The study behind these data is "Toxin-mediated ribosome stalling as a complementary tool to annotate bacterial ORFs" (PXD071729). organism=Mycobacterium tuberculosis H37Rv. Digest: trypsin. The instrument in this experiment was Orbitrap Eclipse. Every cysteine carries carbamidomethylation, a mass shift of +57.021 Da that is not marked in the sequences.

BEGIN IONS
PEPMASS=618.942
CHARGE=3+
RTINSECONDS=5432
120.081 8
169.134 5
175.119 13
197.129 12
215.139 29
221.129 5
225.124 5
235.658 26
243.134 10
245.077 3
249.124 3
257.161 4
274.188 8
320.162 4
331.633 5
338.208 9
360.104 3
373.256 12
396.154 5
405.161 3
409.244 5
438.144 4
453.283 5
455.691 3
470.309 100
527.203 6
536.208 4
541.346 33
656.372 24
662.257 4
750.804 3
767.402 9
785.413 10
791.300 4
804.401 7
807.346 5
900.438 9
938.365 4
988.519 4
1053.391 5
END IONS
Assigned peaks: 175.119 [y1 +R], 274.188 [y2 +V], 373.256 [y3 +V], 470.309 [y4 +P], 235.658 [y4 2+], 541.346 [y5 +A], 656.372 [y6 +D], 785.413 [y7 +E], 900.438 [y8 +D], 243.134 [b2 +EL], 257.161 [y2-NH3], 453.283 [y4-NH3], 767.402 [y7-H2O], 225.124 [b2-H2O], 338.208 [b3-H2O], 409.244 [b4-H2O], 215.139 [a2], 169.134 [internal-PV-CO], 197.129 [internal-PV], 245.077 [internal-DE], 360.104 [internal-DED], 120.081 [imm(F)]
Possible sequences:
1) ELLAAQEFDEDAPVVR and an iron(III) ion in place of three protons (+52.911 Da), position not fixed by the fragments - 90%
Protein: Elongation factor Tu (tuf, P9WNN1)
Location: 158-173
Precursor neutral mass: 1853.804 Da